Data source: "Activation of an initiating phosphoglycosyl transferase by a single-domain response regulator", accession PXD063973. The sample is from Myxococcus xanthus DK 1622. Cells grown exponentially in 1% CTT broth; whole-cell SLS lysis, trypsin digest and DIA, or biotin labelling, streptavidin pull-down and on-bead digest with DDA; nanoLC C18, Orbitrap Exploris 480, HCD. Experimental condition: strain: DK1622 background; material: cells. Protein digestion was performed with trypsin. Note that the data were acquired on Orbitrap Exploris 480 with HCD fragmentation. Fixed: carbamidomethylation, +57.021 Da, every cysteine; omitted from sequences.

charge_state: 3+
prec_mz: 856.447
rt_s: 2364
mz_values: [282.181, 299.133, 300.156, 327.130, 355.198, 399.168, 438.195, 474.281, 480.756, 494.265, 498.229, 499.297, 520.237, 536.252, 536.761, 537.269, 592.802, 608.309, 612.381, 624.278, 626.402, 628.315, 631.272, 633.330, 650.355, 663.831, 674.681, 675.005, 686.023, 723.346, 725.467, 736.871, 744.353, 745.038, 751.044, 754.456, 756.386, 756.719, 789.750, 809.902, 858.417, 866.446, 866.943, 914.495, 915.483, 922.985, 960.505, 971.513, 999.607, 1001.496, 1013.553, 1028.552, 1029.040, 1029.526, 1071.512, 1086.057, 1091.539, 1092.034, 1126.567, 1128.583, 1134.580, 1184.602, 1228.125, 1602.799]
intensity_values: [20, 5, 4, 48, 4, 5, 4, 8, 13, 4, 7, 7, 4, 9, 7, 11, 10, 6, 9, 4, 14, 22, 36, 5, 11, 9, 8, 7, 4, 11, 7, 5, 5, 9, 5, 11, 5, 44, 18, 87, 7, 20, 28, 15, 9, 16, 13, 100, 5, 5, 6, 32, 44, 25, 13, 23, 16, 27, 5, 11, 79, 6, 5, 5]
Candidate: LPTDM[+15.9949]PDTLALAALDVCGAPALVAR
Probability: 0.85
Other candidates: LSVPDNPIIPFIEGDGTGRDIWR (0.10)
Modifications: oxidation on M5
Formula: C111H187N29O36S2
Theoretical neutral mass: 2566.3135 Da
Explained intensity: 7%
Protein match: L-erythro-3,5-diaminohexanoate dehydrogenase N-terminal domain-containing protein (MXAN_4391, Q1D459)
Protein's organism: Myxococcus xanthus
What each peak is, assuming the first: 626.402: y6; 754.456: y8; 914.495: y9; 1013.553: y10; 1128.583: y11; 1071.512: b10; 1184.602: b11